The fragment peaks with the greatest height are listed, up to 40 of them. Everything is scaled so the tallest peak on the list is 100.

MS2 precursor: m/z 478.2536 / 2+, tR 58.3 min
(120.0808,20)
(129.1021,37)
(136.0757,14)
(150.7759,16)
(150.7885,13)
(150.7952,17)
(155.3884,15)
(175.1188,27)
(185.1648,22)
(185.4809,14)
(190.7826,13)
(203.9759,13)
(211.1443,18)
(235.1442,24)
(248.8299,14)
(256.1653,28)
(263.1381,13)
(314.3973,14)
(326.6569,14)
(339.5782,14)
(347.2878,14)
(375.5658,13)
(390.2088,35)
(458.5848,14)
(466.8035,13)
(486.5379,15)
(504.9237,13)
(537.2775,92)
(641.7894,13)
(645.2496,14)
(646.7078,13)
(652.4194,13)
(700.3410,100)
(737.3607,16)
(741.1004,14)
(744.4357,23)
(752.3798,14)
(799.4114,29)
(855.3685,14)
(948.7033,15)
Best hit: GVVYFGSAR (high)
Theoretical neutral mass: 954.4923 Da
Mass error: +0.3 ppm
Intensity explained: 49%
Cleavages seen: 5 of 8
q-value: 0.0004
Protein match: Carbohydrate kinase PfkB domain-containing protein (CHLRE_01g039850v5, A0A2K3E7B6)
Observed mass: 954.493 Da
Order taken from the database: G1-V2, G6-A8
Fragment assignments: 700.3410 y6 | 537.2775 y5 | 129.1021 a2 | 390.2088 y4 | 799.4114 y7 | 256.1653 b3 | 175.1188 y1 | 235.1442 int(VY-CO) | 120.0808 imm F | 136.0757 imm Y | 263.1381 int(VY)

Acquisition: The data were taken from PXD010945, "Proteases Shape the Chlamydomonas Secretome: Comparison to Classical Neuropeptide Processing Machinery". Sample origin: Chlamydomonas reinhardtii. Sample conditions: material: soluble secretome of mating gametes; extract: SDS-PAGE gel slice, tryptic digest. The peptides result from digestion with trypsin. Run on Orbitrap Fusion.